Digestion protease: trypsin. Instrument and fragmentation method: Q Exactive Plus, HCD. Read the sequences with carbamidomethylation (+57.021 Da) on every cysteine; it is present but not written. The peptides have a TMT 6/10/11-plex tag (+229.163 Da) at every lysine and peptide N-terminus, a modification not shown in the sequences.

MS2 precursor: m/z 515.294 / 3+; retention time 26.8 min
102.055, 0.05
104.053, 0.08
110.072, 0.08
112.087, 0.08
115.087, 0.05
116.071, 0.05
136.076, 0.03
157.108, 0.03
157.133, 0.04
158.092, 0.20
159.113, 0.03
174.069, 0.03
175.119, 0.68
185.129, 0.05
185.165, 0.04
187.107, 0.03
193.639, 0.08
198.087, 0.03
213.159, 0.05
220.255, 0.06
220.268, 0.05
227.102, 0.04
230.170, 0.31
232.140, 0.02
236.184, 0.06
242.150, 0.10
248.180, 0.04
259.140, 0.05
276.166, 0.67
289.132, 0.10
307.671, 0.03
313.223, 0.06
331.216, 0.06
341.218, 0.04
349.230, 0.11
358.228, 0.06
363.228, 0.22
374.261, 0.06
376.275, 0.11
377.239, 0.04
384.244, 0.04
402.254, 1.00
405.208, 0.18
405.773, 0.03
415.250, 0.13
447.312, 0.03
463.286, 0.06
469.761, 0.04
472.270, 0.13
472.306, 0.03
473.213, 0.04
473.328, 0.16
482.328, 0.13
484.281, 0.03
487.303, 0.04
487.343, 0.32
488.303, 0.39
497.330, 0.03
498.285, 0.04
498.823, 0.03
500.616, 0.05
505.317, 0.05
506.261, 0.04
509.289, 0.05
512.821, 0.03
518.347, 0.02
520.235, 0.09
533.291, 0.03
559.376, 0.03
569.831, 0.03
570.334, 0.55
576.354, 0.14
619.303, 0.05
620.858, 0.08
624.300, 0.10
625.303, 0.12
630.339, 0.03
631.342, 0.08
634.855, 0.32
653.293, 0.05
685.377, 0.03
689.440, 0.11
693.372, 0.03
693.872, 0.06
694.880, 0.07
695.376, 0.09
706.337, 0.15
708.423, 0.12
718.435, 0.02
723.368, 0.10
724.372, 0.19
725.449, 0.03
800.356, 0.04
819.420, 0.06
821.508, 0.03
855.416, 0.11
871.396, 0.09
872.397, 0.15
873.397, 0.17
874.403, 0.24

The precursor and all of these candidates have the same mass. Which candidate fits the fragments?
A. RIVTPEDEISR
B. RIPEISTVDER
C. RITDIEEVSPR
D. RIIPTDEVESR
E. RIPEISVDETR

Selected: E, RIPEISVDETR. How many b and y ions match? 5 for A, 10 for B, 3 for C, 6 for D and 15 for E.

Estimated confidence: 0.99
Annotated peaks: 102.055: E immonium, 112.087: R-NH3 immonium, 157.108: y1-H2O, 158.092: y1-NH3, 175.119: y1, 193.639: b1(2+), 230.170: tag ion, 259.140: y2-NH3, 276.166: y2, 363.228: b4(2+), 405.208: y3, 463.286: b6(2+), 482.328: b2-NH3, 509.289: precursor-H2O(3+), 512.821: b7(2+), 520.235: y4, 570.334: b8(2+), 619.303: y5, 634.855: b9(2+), 685.377: b10(2+), 706.337: y6, 708.423: b4-NH3, 725.449: b4, 819.420: y7, 821.508: b5-NH3